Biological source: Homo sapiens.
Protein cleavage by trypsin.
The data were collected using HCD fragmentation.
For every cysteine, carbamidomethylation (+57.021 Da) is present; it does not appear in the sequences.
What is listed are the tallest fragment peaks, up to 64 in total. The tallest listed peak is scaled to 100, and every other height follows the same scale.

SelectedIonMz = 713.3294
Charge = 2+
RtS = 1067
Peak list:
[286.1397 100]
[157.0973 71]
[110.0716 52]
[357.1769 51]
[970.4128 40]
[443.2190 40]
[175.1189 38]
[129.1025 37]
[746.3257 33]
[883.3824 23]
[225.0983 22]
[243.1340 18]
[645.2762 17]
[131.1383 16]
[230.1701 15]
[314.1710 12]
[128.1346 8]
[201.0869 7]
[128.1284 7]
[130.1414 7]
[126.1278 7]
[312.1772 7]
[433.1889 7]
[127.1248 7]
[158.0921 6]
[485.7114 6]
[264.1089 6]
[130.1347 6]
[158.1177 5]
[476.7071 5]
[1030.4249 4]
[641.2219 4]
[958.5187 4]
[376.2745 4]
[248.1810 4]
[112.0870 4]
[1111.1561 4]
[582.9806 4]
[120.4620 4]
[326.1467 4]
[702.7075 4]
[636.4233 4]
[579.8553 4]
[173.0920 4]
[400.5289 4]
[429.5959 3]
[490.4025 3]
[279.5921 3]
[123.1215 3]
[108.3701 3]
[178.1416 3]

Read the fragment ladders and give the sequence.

In neutral form, the 2+ precursor at m/z 713.3294 has a mass of 1424.644 Da.

y ladder as read from the C-terminus, with water plus a proton (19.018) as the base:
y1 175.1189: +156.1011 = R
y2 312.1772: +137.0583 = H
y3 443.2190: +131.0418 = M
y5 645.2762: +202.0572 = a gap (could be D + S, in either order)
y6 746.3257: +101.0495 = T
y7 883.3824: +137.0567 = H
y8 970.4128: +87.0304 = S
Delta mass, final y ion to intact peptide (MH+): 455.24 = an unread stretch

b-ion ladder, read starting at the N-terminus, from a single proton (1.007):
b 157.0973: +156.0900 = a gap (could be R, or G + V, in either order)
b 286.1397: +129.0424 = E
b 357.1769: +71.0372 = A

The complement of y 970.4128 lies 99.07 from b 357.1769: V

From these steps alone: (156.0900 Da)EAVSHT(202.0572 Da)MHR.

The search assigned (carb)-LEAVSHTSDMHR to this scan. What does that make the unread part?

Gap 156.0900 -> (carb)-L (156.090)
Gap 202.0572 -> SD (202.059)
Peptide mass: 1424.647 Da (calculated).

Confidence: confident, 99%
Peaks accounted for:
175.1189: y1
312.1772: y2
443.2190: y3
645.2762: y5
746.3257: y6
883.3824: y7
970.4128: y8
485.7114: y8²⁺
157.0973: b1
286.1397: b2
357.1769: b3
158.0921: y1-NH3
433.1889: y7-H2O²⁺
476.7071: y8-H2O²⁺
129.1025: a1
173.0920: int(EA-CO)
201.0869: int(EA)
225.0983: int(SH)
326.1467: int(SHT)
110.0716: immonium H
112.0870: immonium R-NH3